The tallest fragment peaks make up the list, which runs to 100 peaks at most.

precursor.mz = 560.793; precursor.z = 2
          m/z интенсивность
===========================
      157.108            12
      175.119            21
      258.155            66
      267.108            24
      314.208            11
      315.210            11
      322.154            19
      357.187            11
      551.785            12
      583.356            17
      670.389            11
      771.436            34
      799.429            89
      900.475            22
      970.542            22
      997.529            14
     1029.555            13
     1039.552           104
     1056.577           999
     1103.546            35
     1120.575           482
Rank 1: RAEILSEM[Oxidation]R
P(correct): 90%
Other candidates: none in contention
Modifications: oxidation on M8
Molecular formula: C45H81N15O16S
Calculated monoisotopic mass: 1119.5706 Da
Intensity explained: 39%
Cleavages seen: 5 of 8
Precursor neutral mass: 1119.571 Da
Order taken from the database: R1-E3
Assigned peaks:
- 175.119: y1
- 322.154: y2
- 357.187: b3
- 583.356: b5
- 670.389: b6
- 799.429: b7
- 157.108: y1-18
- 258.155: y2-64
- 900.475: y8-64
- 771.436: a7
- 551.785: prec-18^2
- 1120.575: prec

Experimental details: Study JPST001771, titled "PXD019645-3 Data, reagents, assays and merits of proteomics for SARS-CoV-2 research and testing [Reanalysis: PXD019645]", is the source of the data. Recorded for this sample: material: cells. Proteins were proteolysed with trypsin. Acquisition instrument: Orbitrap Fusion Lumos.